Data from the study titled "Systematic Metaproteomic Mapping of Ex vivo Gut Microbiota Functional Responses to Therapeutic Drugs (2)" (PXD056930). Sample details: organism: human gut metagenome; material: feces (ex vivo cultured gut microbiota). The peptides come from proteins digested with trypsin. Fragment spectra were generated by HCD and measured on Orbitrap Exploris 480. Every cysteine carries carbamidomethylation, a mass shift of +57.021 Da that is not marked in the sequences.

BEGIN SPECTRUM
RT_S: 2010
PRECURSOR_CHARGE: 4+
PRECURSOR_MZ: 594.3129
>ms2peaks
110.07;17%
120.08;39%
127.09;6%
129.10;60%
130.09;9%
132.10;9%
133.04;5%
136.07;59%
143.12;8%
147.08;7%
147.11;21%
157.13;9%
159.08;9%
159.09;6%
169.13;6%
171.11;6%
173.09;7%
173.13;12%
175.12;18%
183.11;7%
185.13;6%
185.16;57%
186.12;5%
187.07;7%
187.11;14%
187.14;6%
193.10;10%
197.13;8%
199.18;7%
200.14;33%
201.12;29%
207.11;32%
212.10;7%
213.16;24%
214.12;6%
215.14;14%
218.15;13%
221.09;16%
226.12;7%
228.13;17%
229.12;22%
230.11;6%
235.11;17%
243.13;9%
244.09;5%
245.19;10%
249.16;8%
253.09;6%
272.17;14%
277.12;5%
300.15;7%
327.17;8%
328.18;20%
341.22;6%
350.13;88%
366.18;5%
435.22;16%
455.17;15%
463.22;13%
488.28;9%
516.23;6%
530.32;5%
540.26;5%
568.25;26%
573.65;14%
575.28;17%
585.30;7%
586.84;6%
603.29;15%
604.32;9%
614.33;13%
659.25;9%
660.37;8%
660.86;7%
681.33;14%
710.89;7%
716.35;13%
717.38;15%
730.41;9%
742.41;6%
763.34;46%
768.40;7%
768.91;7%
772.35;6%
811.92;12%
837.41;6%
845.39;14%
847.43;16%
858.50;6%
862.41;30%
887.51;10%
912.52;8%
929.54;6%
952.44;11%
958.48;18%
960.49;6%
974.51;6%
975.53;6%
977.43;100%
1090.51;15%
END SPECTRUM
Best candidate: AMHDIIASDTFDKAKAEAQIAK [fairly confident]
Mods: none
Molecular formula: C103H168N28O34S
Precursor error: +9.5 ppm
Bond coverage: 14 of 21
Residues whose order the peaks leave open: A1-D4, D12-K13, A16-E17, A18-I20
Fragment matches: imm(H) = 110.07 | imm(F) = 120.08 | y1-H2O = 129.10 | y1-NH3 = 130.09 | y1 = 147.11 | y2-H2O = 200.14 | y2-NH3 = 201.12 | y2 = 218.15 | b4 = 455.17 | y5 = 530.32 | a5 = 540.26 | b5 = 568.25 | y11^2+ = 586.84 | y12^2+ = 660.37 | b6 = 681.33 | y13^2+ = 710.89 | y7 = 730.41 | y14^2+ = 768.40 | y15^2+ = 811.92 | y16^2+ = 847.43 | y8 = 858.50 | y9-NH3 = 912.52 | y9 = 929.54
Further peaks fit a co-eluting peptide: VLDVCDALER (2+), giving y1 = 175.12 | b2 = 213.16 | b3 = 328.18 | y4 = 488.28 | y6 = 763.34 | y7 = 862.41 | y8 = 977.43 | y9 = 1090.51